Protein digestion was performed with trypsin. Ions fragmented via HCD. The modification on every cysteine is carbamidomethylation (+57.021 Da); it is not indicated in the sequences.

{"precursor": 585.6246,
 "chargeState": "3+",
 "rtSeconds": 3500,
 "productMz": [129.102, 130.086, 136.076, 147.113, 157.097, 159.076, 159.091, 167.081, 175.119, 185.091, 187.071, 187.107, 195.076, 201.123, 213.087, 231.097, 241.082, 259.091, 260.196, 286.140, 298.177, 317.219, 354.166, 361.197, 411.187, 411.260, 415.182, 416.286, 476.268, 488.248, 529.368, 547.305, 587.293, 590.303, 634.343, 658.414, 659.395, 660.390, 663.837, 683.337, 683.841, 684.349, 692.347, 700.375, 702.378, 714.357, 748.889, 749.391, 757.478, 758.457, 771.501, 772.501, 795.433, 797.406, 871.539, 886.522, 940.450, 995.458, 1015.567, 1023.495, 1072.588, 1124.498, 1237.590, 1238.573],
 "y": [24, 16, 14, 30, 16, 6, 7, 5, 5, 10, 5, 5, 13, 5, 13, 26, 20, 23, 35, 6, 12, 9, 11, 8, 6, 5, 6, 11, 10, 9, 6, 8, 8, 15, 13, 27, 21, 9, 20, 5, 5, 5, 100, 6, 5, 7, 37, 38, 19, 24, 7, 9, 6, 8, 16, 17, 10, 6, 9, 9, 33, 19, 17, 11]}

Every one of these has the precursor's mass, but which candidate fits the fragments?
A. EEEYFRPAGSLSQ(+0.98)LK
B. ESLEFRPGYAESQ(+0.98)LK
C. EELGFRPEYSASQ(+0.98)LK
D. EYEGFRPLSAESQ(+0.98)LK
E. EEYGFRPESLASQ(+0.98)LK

Option C. b and y ion matches: 5 for A, 3 for B, 12 for C, 3 for D and 7 for E.

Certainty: confident
Annotation: 692.347 y12^2 | 749.391 y13^2+i | 748.889 y13^2 | 260.196 y2 | 147.113 y1 | 231.097 a2 | 129.102 y1-H2O | 259.091 b2 | 663.837 y11^2 | 241.082 b2-H2O | 130.086 y1-NH3 | 590.303 y10^2 | 136.076 imm Y | 634.343 y6 | 354.166 b3-H2O | 476.268 y4 | 940.450 b8-H2O | 1023.495 y9 | 797.406 y7 | 361.197 int(GFR) | 547.305 y5 | 714.357 b6-H2O | 411.187 b4-H2O | 159.076 int(SA) | 683.841 y12-NH3^2 | 683.337 y12-H2O^2